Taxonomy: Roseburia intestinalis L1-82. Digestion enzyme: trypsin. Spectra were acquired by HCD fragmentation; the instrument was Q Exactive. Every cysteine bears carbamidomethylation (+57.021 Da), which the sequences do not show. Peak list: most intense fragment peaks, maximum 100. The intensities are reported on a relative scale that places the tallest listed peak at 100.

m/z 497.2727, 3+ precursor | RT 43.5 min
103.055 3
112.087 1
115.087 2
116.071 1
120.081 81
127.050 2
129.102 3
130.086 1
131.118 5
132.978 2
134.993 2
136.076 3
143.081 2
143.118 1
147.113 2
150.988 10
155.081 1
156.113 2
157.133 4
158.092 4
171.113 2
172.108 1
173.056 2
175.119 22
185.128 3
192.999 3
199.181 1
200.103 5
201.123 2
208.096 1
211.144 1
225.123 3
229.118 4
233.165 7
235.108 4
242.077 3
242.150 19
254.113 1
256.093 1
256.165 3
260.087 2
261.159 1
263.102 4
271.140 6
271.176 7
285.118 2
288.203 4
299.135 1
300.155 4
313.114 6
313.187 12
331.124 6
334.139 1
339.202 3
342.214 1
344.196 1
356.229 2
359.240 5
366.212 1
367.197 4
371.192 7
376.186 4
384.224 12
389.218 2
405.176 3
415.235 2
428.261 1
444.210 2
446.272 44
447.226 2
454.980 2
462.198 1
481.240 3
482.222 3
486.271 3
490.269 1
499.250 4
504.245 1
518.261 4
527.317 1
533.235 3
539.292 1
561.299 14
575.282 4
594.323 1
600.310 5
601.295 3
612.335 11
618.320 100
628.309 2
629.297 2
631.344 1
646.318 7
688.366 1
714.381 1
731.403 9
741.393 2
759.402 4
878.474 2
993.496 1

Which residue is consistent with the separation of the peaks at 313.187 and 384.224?
The gap equals 71.037 and corresponds to alanine (A), which has a residue mass of 71.037.

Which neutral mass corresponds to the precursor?
Take the m/z, subtract 1.00728, multiply what remains by 3, and you get 1488.796 Da.

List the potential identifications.
IQAAIDFIGDSAIR (prob. 99%)

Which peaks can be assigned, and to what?
R-NH3 immonium (112.087) | int AA-CO (115.087) | F immonium (120.081) | int AA (143.081) | int IG-CO (143.118) | int AI-CO (157.133) | y1-NH3 (158.092) | int IG (171.113) | int QA-CO (172.108) | int GD (173.056) | y1 (175.119) | int AI (185.128) | int QA (200.103) | int ID-CO (201.123) | b2-NH3 (225.123) | int ID (229.118) | int FI-CO (233.165) | int DF-CO (235.108) | int GDS-H2O (242.077) | b2 (242.150) | int AAI (256.165) | int GDS (260.087) | int FI (261.159) | int DF (263.102) | int QAA (271.140) | y2-NH3 (271.176) | y2 (288.203) | int AID (300.155) | b3 (313.187) | int GDSA (331.124) | y3-NH3 (342.214) | a4 (356.229) | y3 (359.240) | b4-NH3 (367.197) | int AAID (371.192) | int IDF (376.186) | b4 (384.224) | y4-H2O (428.261) | y4 (446.272) | int AIDF (447.226) | y5 (561.299) | b6-H2O (594.323) | y6-H2O (600.310) | y6-NH3 (601.295) | b6 (612.335) | y6 (618.320) | y7-NH3 (714.381) | y7 (731.403) | b7-H2O (741.393) | b7 (759.402) | y8 (878.474) | y9 (993.496)

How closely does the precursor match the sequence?
Against the calculated m/z of 497.2718, the error is +1.8 ppm.

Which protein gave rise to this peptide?
Carbamate kinase (ROSINTL182_08148, C7GDZ6), residues 283 to 296 (other genes whose proteins hold it: 1).

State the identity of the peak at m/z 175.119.
The ion observed at m/z 175.119 is y1. It represents the last residue (R), charge 1+.

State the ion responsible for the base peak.
m/z 618.320 is labelled y6, which refers to the last 6 residues (GDSAIR), charge 1+.